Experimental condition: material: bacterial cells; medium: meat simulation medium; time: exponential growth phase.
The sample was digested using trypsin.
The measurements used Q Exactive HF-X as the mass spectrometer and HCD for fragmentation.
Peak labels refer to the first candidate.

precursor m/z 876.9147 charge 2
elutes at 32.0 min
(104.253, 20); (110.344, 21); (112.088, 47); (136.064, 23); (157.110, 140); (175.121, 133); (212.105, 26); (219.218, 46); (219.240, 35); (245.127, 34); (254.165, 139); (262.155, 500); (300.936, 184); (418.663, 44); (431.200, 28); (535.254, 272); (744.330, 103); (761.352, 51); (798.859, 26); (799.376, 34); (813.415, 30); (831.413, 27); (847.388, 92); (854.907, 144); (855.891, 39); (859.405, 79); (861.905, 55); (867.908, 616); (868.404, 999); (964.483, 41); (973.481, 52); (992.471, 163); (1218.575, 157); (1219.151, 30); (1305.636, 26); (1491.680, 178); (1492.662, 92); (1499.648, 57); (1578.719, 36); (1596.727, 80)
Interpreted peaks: 175.121 (y1); 262.155 (y2); 535.254 (y5); 761.352 (y7); 1596.727 (y15); 798.859 (y15++); 254.165 (b2); 992.471 (b9); 1218.575 (b11); 1491.680 (b14); 1578.719 (b15); 157.110 (y1-H2O); 245.127 (y2-NH3); 744.330 (y7-NH3); 964.483 (a9); 867.908 (prec-H2O++); 868.404 (prec-NH3++); 212.105 (internal-PGG); 112.088 (immonium R-NH3)
Ranking:
  RPGGYC[Carbamidomethyl]TSLPESGESR 90%
Modifications: carbamidomethylation on C6
Theoretical neutral mass: 1751.7897 Da
Bonds covered: 6 of 15
Species: Carnobacterium maltaromaticum
Precursor neutral mass: 1751.815 Da
Stretches of unproven order: G3-L9, P10-E11, S12-E14